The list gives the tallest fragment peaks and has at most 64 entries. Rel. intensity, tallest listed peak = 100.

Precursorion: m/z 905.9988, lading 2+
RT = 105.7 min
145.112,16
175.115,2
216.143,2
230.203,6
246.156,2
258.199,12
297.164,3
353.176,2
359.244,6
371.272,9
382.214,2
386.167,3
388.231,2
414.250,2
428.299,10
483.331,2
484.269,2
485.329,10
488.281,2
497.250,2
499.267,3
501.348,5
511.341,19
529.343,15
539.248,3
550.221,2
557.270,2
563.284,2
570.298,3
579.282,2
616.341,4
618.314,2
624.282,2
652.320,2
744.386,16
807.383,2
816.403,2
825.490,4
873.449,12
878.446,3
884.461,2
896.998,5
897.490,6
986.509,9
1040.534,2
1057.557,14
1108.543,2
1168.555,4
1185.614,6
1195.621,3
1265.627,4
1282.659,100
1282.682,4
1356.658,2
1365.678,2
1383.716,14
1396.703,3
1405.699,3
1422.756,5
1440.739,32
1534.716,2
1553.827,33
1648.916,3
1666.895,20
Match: (+144.10)-ILGTPQALEGAQEIAR, probability 0.99
Precursor error: -13.2 ppm | Share of listed intensity explained: 50% | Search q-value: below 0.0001 | Source protein: Holliday junction branch migration complex subunit RuvB (ruvB, A0A1S6GPV4) | Protein's organism: Acidithiobacillus ferrooxidans | Order taken from the database: G10-A11, A15-R16
Annotated peaks: 230.203 = a1 | 246.156 = y2 | 359.244 = y3 | 371.272 = b2 | 386.167 = int EGAQ | 428.299 = b3 | 488.281 = y4 | 501.348 = a4 | 511.341 = b4-H2O | 529.343 = b4 | 616.341 = y5 | 744.386 = y7 | 825.490 = b7 | 873.449 = y8 | 896.998 = p-H2O(2+) | 897.490 = p-NH3(2+) | 986.509 = y9 | 1040.534 = y10-NH3 | 1057.557 = y10 | 1185.614 = y11 | 1265.627 = y12-NH3 | 1282.682 = y12 | 1383.716 = y13 | 1440.739 = y14 | 1553.827 = y15

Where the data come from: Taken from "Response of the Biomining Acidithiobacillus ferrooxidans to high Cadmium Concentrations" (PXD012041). The material is from Acidithiobacillus ferrooxidans ATCC 53993. Sample details: strain: ATCC 53993; material: cells; itraq mix: control (114), adapted to 100 mM CdSO4 (115), 60 min shock in 75 mM CdSO4 (116). The digesting enzyme was trypsin. Instrument: TripleTOF 5600.